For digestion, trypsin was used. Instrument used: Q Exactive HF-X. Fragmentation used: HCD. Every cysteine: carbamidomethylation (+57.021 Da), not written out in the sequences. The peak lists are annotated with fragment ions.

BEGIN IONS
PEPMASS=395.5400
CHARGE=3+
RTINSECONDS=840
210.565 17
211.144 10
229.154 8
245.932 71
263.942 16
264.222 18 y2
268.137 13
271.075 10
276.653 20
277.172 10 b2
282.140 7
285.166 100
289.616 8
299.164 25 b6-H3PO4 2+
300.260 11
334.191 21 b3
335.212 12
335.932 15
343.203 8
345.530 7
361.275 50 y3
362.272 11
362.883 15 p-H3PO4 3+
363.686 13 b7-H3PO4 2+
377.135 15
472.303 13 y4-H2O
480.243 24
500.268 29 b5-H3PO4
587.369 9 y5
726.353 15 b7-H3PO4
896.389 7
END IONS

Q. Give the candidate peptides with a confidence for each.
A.
#1 NR[Label:13C(6)]GPS[Phospho]PEPLK[Label:2H(4)]	confident, 99%

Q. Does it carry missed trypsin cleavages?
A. Missed cleavages: none.

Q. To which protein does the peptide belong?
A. Centromere protein I (CENPI, Q92674), residues 280 to 289.